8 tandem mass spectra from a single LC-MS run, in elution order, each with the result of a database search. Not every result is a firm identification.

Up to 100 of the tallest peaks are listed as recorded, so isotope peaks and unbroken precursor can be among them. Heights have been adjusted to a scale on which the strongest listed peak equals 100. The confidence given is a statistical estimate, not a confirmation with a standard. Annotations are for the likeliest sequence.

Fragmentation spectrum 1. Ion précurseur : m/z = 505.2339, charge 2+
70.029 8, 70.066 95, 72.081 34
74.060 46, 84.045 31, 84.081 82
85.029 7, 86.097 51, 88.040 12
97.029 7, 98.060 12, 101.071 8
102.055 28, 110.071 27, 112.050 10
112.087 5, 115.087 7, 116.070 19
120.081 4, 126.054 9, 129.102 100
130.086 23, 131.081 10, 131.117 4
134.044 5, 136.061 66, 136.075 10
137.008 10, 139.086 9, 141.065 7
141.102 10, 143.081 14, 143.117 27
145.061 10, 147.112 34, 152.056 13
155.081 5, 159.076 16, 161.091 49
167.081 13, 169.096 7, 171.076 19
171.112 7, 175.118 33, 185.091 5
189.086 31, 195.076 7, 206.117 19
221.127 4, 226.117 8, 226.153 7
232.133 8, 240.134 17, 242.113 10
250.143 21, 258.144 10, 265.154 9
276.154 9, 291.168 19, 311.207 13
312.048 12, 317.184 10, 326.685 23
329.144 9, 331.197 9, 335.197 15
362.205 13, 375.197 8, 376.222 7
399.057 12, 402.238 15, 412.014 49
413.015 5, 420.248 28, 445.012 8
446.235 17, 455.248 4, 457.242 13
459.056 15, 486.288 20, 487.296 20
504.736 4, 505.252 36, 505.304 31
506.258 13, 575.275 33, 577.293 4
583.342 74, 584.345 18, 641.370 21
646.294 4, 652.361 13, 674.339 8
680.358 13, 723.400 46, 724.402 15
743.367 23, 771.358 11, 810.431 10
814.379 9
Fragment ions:
147.112 → y1+
276.154 → y2+
486.288 → y4+
583.342 → y5+
189.086 → b2+
129.102 → y1-H2O+
130.086 → y1-NH3+
258.144 → y2-H2O+
652.361 → y6-H3PO4+
326.685 → y6-H3PO4++
723.400 → y7-H3PO4+
362.205 → y7-H3PO4++
810.431 → y8-H3PO4+
171.076 → b2-H2O+
242.113 → b3-H2O+
329.144 → b4-H3PO4+
74.060 → a1+
161.091 → a2+
70.066 → immonium P
84.045 → immonium E-H2O
84.081 → immonium K-NH3
86.097 → immonium L/I
102.055 → immonium E
584.345 → y5+ isotope
724.402 → y7-H3PO4+ isotope
Sequence: TSAS[Phospho]PPLEK, firm
Modifications: phosphorylation on S4
Calculated monoisotopic mass: 1008.4529 Da
Intensity explained: 45%
Backbone bonds with an ion: 5 of 8
Precursor neutral mass: 1008.453 Da

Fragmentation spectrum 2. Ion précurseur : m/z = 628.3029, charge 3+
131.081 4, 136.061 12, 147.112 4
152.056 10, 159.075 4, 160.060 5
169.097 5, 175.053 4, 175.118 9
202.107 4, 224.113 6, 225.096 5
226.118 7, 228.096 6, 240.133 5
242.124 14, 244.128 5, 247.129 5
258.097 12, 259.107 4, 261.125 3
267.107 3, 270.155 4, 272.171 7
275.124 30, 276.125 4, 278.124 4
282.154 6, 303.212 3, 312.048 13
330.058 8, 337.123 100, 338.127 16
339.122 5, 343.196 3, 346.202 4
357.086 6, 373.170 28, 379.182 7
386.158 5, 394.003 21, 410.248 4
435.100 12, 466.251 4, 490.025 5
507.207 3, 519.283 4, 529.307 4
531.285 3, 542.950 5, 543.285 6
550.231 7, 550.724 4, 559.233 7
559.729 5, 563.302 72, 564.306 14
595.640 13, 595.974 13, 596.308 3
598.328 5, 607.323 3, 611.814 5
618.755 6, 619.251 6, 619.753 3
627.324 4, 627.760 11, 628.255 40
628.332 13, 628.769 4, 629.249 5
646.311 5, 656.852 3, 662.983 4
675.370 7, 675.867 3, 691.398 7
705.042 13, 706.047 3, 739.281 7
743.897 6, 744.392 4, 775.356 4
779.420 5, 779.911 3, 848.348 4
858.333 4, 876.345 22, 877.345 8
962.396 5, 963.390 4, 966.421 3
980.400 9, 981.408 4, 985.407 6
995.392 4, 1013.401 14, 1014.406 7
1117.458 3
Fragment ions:
175.118 → y1+
272.171 → y2+
466.251 → y4+
563.302 → y5+
282.154 → y5++
691.398 → y6+
346.202 → y6++
410.248 → y7++
675.370 → y12++
743.897 → y13++
779.420 → y14++
159.075 → b2+
228.096 → b3-H3PO4+
550.231 → b6-H3PO4+
966.421 → b10-H3PO4+
611.814 → b12-H3PO4++
131.081 → a2+
595.640 → parent-H3PO4+++
564.306 → y5+ isotope
595.974 → parent-H3PO4+++ isotope
596.308 → parent-H3PO4+++ 2nd isotope
675.867 → y12++ isotope
744.392 → y13++ isotope
Sequence: SAS[Phospho]AHNLSSEKKPGHPR, fair; S[Phospho]ASAHNLSSEKKPGHPR, speculative
These differ only in where the modification sits.
Precursor neutral mass: 1881.887 Da

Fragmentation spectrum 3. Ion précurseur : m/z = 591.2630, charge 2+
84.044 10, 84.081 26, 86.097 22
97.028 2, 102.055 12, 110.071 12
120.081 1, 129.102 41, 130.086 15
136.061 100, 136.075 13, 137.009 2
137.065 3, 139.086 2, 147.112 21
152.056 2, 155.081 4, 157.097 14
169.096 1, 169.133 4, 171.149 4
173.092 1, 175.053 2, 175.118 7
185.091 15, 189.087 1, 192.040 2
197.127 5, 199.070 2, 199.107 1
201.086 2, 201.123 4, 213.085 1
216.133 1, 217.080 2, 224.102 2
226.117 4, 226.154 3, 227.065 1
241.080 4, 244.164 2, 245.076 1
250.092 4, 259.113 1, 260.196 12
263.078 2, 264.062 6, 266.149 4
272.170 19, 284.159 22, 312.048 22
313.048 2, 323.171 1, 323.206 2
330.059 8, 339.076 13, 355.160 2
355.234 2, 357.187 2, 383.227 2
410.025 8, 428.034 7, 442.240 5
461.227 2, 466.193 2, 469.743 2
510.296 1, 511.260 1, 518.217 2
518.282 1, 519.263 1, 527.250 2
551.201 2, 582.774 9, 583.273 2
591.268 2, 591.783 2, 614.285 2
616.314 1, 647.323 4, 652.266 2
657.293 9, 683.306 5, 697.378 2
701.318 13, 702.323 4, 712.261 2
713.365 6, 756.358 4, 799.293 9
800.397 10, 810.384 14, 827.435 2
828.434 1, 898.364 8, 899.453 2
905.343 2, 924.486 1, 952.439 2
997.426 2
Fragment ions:
175.118 → y1+
272.170 → y2+
712.261 → y6+
799.293 → y7+
898.364 → y8+
997.426 → y9+
185.091 → b2+
284.159 → b3+
383.227 → b4+
442.240 → y4-H3PO4+
614.285 → y6-H3PO4+
701.318 → y7-H3PO4+
899.453 → y9-H3PO4+
266.149 → b3-H2O+
157.097 → a2+
355.234 → a4+
702.323 → y7-H3PO4+ isotope
Sequence: SPVVSGDTS[Phospho]PR, good; SPVVSGDT[Phospho]SPR, speculative
These differ only in where the modification sits.
Modifications: phosphorylation on S9
Calculated monoisotopic mass: 1180.5125 Da
Intensity explained: 20%
Backbone bonds with an ion: 6 of 10
Precursor neutral mass: 1180.511 Da

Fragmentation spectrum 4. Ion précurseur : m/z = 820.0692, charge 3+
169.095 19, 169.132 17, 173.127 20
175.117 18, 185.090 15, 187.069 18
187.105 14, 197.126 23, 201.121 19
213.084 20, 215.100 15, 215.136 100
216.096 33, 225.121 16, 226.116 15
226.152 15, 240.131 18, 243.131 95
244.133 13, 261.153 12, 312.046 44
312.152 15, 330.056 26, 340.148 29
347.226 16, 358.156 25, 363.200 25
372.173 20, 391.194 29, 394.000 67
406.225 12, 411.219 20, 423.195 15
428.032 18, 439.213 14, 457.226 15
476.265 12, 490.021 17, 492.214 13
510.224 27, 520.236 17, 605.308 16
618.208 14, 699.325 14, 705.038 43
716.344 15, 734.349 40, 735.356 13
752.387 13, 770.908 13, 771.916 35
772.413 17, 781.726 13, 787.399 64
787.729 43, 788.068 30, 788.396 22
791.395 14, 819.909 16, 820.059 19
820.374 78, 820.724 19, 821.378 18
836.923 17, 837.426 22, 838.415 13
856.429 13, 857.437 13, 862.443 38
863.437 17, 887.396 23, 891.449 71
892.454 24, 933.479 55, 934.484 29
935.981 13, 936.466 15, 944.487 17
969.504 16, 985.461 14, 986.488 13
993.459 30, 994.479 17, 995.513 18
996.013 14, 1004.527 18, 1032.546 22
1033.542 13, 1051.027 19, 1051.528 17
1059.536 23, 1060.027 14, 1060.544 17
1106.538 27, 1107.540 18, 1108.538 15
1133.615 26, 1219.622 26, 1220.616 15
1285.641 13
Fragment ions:
347.226 → y3+
476.265 → y4+
605.308 → y5+
734.349 → y6+
862.443 → y7+
933.479 → y8+
1032.546 → y9+
243.131 → b2+
372.173 → b3+
716.344 → y6-H2O+
836.923 → y15-H3PO4++
944.487 → y17-H3PO4++
1059.536 → y19-H3PO4++
225.121 → b2-H2O+
856.429 → b8-H3PO4+
215.136 → a2+
787.399 → parent-H3PO4+++
820.059 → parent+++
244.133 → b2+ isotope
735.356 → y6+ isotope
787.729 → parent-H3PO4+++ isotope
788.068 → parent-H3PO4+++ 2nd isotope
788.396 → parent-H3PO4+++ 3rd isotope
837.426 → y15-H3PO4++ isotope
857.437 → b8-H3PO4+ isotope
934.484 → y8+ isotope
1033.542 → y9+ isotope
Sequence: LEETSKVS[Phospho]IEETVAKEEESLK, good
Modifications: phosphorylation on S8
Calculated monoisotopic mass: 2457.1775 Da
Intensity explained: 34%
Backbone bonds with an ion: 9 of 20
Precursor neutral mass: 2457.186 Da

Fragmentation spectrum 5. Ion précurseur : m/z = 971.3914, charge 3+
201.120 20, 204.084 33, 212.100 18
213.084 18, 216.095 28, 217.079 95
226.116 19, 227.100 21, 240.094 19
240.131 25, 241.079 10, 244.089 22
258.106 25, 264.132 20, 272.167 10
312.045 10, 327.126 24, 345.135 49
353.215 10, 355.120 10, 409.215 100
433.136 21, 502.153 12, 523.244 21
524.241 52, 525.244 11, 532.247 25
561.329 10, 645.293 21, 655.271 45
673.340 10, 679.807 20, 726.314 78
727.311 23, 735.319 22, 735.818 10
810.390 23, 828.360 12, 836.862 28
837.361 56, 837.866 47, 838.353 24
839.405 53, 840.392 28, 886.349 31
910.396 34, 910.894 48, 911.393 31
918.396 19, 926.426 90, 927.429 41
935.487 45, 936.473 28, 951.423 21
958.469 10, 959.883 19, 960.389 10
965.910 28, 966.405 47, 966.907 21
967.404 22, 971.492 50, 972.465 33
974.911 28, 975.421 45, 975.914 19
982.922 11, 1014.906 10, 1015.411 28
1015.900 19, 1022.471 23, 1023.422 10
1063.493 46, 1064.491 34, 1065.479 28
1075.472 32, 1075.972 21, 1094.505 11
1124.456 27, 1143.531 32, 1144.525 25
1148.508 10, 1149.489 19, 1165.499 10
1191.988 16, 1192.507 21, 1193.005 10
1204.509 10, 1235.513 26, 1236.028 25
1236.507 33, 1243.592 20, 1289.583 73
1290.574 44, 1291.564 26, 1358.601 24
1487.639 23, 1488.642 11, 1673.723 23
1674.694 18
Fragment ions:
409.215 → y3+
524.241 → y4+
655.271 → y5+
726.314 → y6+
839.405 → y7+
926.426 → y8+
1063.493 → y9+
532.247 → y9++
1289.583 → y11+
645.293 → y11++
217.079 → b2+
345.135 → b3+
523.244 → y9-H2O++
1358.601 → y12-H3PO4+
679.807 → y12-H3PO4++
1487.639 → y13-H3PO4+
836.862 → y15-H3PO4++
910.396 → y16-H3PO4++
974.911 → y17-H3PO4++
1014.906 → y17-H2O++
1235.513 → y22-H3PO4++
327.126 → b3-H2O+
1124.456 → b10-H2O+
201.120 → int(SI)
216.095 → int(QS)
227.100 → int(PE)
240.094 → int(EQ-H2O)
258.106 → int(EQ)
525.244 → y4+ isotope
837.361 → y15-H3PO4++ isotope
837.866 → y15-H3PO4++ 2nd isotope
910.894 → y16-H3PO4++ isotope
911.393 → y16-H3PO4++ 2nd isotope
927.429 → y8+ isotope
975.421 → y17-H3PO4++ isotope
975.914 → y17-H3PO4++ 2nd isotope
1064.491 → y9+ isotope
1488.642 → y13-H3PO4+ isotope
Sequence: SEQSSM[Oxidation]SIEFGQES[Phospho]PEHSLAMDFSR, good
Modifications: oxidation on M6 and phosphorylation on S14
Calculated monoisotopic mass: 2911.1678 Da
Intensity explained: 53%
Backbone bonds with an ion: 10 of 24
Precursor neutral mass: 2911.152 Da

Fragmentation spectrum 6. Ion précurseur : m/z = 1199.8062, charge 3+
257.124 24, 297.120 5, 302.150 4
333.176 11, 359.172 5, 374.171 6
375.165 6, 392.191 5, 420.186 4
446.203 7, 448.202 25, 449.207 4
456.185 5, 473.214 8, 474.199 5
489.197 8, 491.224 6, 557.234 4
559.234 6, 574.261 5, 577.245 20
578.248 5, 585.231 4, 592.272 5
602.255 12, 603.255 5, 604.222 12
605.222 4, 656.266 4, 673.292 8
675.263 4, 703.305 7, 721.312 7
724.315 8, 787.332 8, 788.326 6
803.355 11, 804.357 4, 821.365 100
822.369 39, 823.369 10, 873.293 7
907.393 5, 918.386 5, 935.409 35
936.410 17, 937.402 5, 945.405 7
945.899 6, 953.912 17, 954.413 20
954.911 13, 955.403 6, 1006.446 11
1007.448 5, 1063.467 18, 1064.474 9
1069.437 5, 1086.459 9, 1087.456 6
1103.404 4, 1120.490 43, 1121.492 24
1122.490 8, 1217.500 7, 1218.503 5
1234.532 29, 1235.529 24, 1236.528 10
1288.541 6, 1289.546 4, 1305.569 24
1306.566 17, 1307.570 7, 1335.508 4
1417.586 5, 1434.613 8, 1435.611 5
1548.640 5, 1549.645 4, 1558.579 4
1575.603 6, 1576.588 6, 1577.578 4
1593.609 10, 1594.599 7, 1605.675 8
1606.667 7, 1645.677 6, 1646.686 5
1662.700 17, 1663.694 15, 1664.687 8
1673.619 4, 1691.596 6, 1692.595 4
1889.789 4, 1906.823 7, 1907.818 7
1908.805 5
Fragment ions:
333.176 → y3+
448.202 → y4+
577.245 → y5+
724.315 → y6+
821.365 → y7+
935.409 → y8+
1006.446 → y9+
1063.467 → y10+
1120.490 → y11+
1234.532 → y12+
1305.569 → y13+
1434.613 → y14+
1548.640 → y15+
1605.675 → y16+
1662.700 → y17+
1906.823 → y19+
953.912 → y19++
257.124 → b3+
420.186 → b4+
491.224 → b5+
592.272 → b6+
721.312 → b7+
907.393 → b8+
1691.596 → b15+
559.234 → y5-H2O+
918.386 → y8-NH3+
1217.500 → y12-NH3+
1288.541 → y13-NH3+
1417.586 → y14-NH3+
1645.677 → y17-NH3+
1889.789 → y19-NH3+
945.405 → y19-NH3++
473.214 → b5-H2O+
474.199 → b5-NH3+
574.261 → b6-H2O+
703.305 → b7-H2O+
1335.508 → b12-H3PO4+
1593.609 → b15-H3PO4+
392.191 → a4+
302.150 → int(PFG)
359.172 → int(NPF)
374.171 → int(PFE)
489.197 → int(PFED)
602.255 → int(PFGGNE)
604.222 → int(PFEDD)
675.263 → int(PFEDDA)
449.207 → y4+ isotope
578.248 → y5+ isotope
603.255 → int(PFGGNE) isotope
605.222 → int(PFEDD) isotope
822.369 → y7+ isotope
823.369 → y7+ 2nd isotope
936.410 → y8+ isotope
945.899 → y19-NH3++ isotope
954.413 → y19++ isotope
954.911 → y19++ 2nd isotope
1007.448 → y9+ isotope
1064.474 → y10+ isotope
1121.492 → y11+ isotope
1122.490 → y11+ 2nd isotope
1218.503 → y12-NH3+ isotope
1235.529 → y12+ isotope
1236.528 → y12+ 2nd isotope
1289.546 → y13-NH3+ isotope
1306.566 → y13+ isotope
1307.570 → y13+ 2nd isotope
1435.611 → y14+ isotope
1549.645 → y15+ isotope
1594.599 → b15-H3PO4+ isotope
1606.667 → y16+ isotope
1646.686 → y17-NH3+ isotope
1663.694 → y17+ isotope
1664.687 → y17+ 2nd isotope
1692.595 → b15+ isotope
1907.818 → y19+ isotope
1908.805 → y19+ 2nd isotope
Sequence: GQAYATEWS[Phospho]DDESGNPFGGNEANGGANPFEDDAK, tentative; GQAYATEWSDDES[Phospho]GNPFGGNEANGGANPFEDDAK, speculative
These differ only in where the modification sits.
Precursor neutral mass: 3596.397 Da

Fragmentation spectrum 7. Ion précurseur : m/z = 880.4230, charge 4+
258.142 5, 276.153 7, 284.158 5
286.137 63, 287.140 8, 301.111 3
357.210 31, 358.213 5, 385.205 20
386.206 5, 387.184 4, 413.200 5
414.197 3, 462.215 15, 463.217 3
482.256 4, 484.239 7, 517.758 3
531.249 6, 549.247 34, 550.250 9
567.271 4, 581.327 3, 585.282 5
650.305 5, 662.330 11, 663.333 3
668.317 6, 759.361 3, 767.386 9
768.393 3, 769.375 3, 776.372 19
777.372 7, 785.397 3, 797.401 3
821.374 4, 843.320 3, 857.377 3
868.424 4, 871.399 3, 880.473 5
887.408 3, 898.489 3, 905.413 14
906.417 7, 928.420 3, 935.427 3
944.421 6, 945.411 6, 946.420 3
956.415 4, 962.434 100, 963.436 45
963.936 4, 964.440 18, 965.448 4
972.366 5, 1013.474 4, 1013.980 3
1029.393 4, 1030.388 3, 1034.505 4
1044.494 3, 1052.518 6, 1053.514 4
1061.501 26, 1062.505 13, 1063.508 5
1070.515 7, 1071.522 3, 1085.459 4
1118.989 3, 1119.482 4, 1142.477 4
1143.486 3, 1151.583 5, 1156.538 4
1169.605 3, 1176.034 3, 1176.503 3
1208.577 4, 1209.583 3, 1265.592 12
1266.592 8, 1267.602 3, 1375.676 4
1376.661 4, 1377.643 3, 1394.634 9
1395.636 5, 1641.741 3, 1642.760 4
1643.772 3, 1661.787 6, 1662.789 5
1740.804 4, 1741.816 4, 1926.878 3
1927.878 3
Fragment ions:
276.153 → y2+
462.215 → y4+
549.247 → y5+
662.330 → y6+
776.372 → y7+
905.413 → y8+
962.434 → y9+
1061.501 → y10+
531.249 → y10++
1208.577 → y11+
1265.592 → y12+
1394.634 → y13+
1661.787 → y16+
1118.989 → y21++
286.137 → b3+
385.205 → b4+
482.256 → b5+
581.327 → b6+
797.401 → b8+
868.424 → b9+
1070.515 → b11+
1169.605 → b12+
1013.474 → b20++
387.184 → y3-H2O+
887.408 → y8-H2O+
944.421 → y9-H2O+
945.411 → y9-NH3+
1052.518 → b11-H2O+
1151.583 → b12-H2O+
258.142 → a3+
357.210 → a4+
284.158 → int(PVS)
301.111 → int(GEN)
413.200 → int(PVSE)
414.197 → int(GENI)
484.239 → int(PVSEA)
585.282 → int(PVSEAT)
287.140 → b3+ isotope
358.213 → a4+ isotope
386.206 → b4+ isotope
463.217 → y4+ isotope
550.250 → y5+ isotope
663.333 → y6+ isotope
777.372 → y7+ isotope
906.417 → y8+ isotope
946.420 → y9-NH3+ isotope
963.436 → y9+ isotope
964.440 → y9+ 2nd isotope
965.448 → y9+ 3rd isotope
1013.980 → b20++ isotope
1053.514 → b11-H2O+ isotope
1062.505 → y10+ isotope
1063.508 → y10+ 2nd isotope
1071.522 → b11+ isotope
1119.482 → y21++ isotope
1209.583 → y11+ isotope
1266.592 → y12+ isotope
1267.602 → y12+ 2nd isotope
1395.636 → y13+ isotope
1662.789 → y16+ isotope
Sequence: VADVPVSEATTVLGDVHS[Phospho]PAVEGFVGENISGEEK, firm
Modifications: phosphorylation on S18
Calculated monoisotopic mass: 3517.6502 Da
Intensity explained: 81%
Backbone bonds with an ion: 22 of 33
Precursor neutral mass: 3517.663 Da

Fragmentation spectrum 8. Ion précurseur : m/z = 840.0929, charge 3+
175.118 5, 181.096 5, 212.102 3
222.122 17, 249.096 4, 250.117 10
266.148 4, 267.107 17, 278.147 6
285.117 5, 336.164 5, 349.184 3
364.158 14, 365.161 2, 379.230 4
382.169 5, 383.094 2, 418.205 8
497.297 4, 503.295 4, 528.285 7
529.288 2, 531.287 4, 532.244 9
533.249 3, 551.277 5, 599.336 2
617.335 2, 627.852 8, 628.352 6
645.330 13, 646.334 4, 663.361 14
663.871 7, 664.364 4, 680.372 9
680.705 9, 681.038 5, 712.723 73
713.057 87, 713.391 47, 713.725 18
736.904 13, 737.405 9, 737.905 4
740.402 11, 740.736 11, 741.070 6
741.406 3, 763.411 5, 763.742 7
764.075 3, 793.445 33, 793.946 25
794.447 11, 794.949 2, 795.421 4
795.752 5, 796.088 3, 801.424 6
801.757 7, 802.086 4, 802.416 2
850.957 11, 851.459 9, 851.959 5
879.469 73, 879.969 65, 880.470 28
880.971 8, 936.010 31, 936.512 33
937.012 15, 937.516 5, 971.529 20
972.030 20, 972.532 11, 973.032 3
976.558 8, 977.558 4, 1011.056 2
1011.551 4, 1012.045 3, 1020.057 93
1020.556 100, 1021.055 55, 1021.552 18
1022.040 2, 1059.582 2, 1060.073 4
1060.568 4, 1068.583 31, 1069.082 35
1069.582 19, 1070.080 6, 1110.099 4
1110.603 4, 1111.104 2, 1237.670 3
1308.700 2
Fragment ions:
175.118 → y1+
528.285 → y5+
497.297 → y9++
599.336 → y11++
627.852 → y12++
736.904 → y14++
793.445 → y15++
850.957 → y16++
879.469 → y17++
936.010 → y18++
971.529 → y19++
1020.057 → y20++
1068.583 → y21++
383.094 → b4+
976.558 → y9-NH3+
1237.670 → y12-NH3+
1308.700 → y13-NH3+
1011.056 → y20-H2O++
1059.582 → y21-H2O++
1060.073 → y21-NH3++
1110.099 → y22-H3PO4++
285.117 → b4-H3PO4+
382.169 → b5-H3PO4+
266.148 → int(PPA)
379.230 → int(PPAL)
551.277 → int(PPALGD)
529.288 → y5+ isotope
628.352 → y12++ isotope
737.405 → y14++ isotope
737.905 → y14++ 2nd isotope
793.946 → y15++ isotope
794.447 → y15++ 2nd isotope
794.949 → y15++ 3rd isotope
851.459 → y16++ isotope
851.959 → y16++ 2nd isotope
879.969 → y17++ isotope
880.470 → y17++ 2nd isotope
880.971 → y17++ 3rd isotope
936.512 → y18++ isotope
937.012 → y18++ 2nd isotope
937.516 → y18++ 3rd isotope
972.030 → y19++ isotope
972.532 → y19++ 2nd isotope
973.032 → y19++ 3rd isotope
977.558 → y9-NH3+ isotope
1011.551 → y20-H2O++ isotope
1012.045 → y20-H2O++ 2nd isotope
1020.556 → y20++ isotope
1021.055 → y20++ 2nd isotope
1021.552 → y20++ 3rd isotope
1060.568 → y21-NH3++ isotope
1069.082 → y21++ isotope
1069.582 → y21++ 2nd isotope
1070.080 → y21++ 3rd isotope
1110.603 → y22-H3PO4++ isotope
1111.104 → y22-H3PO4++ 2nd isotope
Sequence: GGST[Phospho]PPALGDLFAGGFPVLRPAGQR, firm
Modifications: phosphorylation on T4
Calculated monoisotopic mass: 2517.2530 Da
Intensity explained: 65%
Backbone bonds with an ion: 13 of 24
Precursor neutral mass: 2517.257 Da

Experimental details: The study's record names Macaca mulatta and Rattus norvegicus. The proteins were cleaved with trypsin. The experiment used Q Exactive as its mass spectrometer.